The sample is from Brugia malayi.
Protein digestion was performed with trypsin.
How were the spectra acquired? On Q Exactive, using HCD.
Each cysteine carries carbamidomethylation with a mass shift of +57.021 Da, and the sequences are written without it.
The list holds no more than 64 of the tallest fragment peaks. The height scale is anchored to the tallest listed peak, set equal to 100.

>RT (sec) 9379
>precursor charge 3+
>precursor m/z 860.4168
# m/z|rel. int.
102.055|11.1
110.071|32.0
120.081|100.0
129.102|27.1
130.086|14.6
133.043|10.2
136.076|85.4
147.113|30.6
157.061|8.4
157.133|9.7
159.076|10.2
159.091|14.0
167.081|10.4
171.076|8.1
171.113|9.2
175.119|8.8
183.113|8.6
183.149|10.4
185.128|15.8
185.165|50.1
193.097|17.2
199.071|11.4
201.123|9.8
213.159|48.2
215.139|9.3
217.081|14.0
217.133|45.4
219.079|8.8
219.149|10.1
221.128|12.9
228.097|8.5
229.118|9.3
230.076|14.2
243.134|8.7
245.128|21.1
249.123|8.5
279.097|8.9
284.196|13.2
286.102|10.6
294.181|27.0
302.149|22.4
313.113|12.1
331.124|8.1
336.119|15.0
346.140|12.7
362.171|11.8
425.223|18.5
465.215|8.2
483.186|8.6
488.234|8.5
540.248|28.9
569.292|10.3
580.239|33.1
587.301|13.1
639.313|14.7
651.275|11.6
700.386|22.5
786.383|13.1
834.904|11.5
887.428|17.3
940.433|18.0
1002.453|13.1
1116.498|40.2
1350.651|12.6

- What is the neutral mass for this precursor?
  2578.229 Da, found by subtracting 1.00728 from the m/z and multiplying the difference by 3.

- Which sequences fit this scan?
  VLASSELPFGYDALNDTFVDMFK - 0.99

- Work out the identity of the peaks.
  102.06 = Imm-E; 120.08 = Imm-F; 129.10 = y1-H2O; 130.09 = y1-NH3; 136.08 = Imm-Y; 147.11 = y1; 157.13 = internal-LA-CO; 159.08 = internal-AS; 185.13 = internal-LA; 185.17 = a2; 199.07 = internal-SE-H2O; 213.16 = b2; 215.14 = internal-EL-CO; 217.08 = internal-SE; 217.13 = internal-PF-CO; 221.13 = internal-TF-CO; 230.08 = internal-ND; 243.13 = internal-EL; 245.13 = internal-PF; 249.12 = internal-TF; 279.10 = internal-YD; 284.20 = b3; 294.18 = y2; 302.15 = internal-PFG; 313.11 = internal-NDT-H2O; 331.12 = internal-NDT; 336.12 = internal-GYD; 346.14 = internal-VDM; 362.17 = internal-FVD; 425.22 = y3; 465.22 = internal-PFGY; 483.19 = internal-FGYD; 540.25 = y4; 569.29 = b6-H2O; 580.24 = internal-PFGYD; 587.30 = b6; 639.31 = y5; 651.28 = internal-PFGYDA; 700.39 = b7; 786.38 = y6; 887.43 = y7; 940.43 = y16++; 1002.45 = y8; 1116.50 = y9; 1350.65 = b13